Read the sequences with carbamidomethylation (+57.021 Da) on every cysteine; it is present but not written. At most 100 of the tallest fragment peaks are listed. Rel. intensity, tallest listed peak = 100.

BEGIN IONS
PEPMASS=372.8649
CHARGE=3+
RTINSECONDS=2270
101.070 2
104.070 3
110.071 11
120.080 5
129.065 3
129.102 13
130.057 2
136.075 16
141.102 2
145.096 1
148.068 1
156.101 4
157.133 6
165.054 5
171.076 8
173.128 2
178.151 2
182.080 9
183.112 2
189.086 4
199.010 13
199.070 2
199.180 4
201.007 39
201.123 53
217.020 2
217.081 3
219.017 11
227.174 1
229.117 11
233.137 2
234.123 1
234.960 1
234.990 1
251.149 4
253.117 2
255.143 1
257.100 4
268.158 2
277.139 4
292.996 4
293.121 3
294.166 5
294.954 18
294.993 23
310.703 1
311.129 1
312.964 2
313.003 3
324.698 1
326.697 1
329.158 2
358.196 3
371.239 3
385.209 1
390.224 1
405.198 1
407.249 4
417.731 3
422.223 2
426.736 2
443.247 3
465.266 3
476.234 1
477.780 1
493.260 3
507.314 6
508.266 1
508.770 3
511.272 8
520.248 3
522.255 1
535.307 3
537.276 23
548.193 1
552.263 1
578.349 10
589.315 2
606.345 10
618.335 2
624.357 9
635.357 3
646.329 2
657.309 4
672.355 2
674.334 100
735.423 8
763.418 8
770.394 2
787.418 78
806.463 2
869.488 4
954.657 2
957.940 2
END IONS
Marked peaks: [(101.070, "Imm-Q"), (110.071, "Imm-H"), (136.075, "Imm-Y"), (182.080, "y_1"), (189.086, "a_2"), (199.070, "b_2-H2O"), (217.081, "b_2"), (253.117, "y_2"), (329.158, "y_5-NH3²⁺"), (407.249, "internal LHR"), (422.223, "internal HRQ"), (443.247, "b_4"), (493.260, "internal HRQA"), (508.266, "y_8²⁺"), (520.248, "y_4-NH3"), (535.307, "internal LHRQ"), (537.276, "y_4"), (657.309, "y_5-NH3"), (674.334, "y_5"), (770.394, "y_6-NH3"), (787.418, "y_6")]
Top candidate: TDILHRQAY 99%
Modifications: none; Formula: C49H77N15O15; Monoisotopic mass: 1115.5724 Da; Share of listed intensity explained: 42%; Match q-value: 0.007; Protein match: Proline-rich protein 12 (PRR12, Q9ULL5); Observed mass: 1115.573 Da; Residues the ladder does not order: R6-Q7

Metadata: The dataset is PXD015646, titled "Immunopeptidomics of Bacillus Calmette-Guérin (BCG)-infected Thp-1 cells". The sample: organism: Homo sapiens infected with Mycobacterium bovis BCG; strain: THP-1; material: macrophage-like cells (PMA-differentiated); treatment: infection with BCG-GFP; extract: HLA class I-bound peptides (W6/32 immunoprecipitation); fraction: pooled even HPLC fractions. No protease was added before measurement. The data come from Orbitrap Fusion Lumos.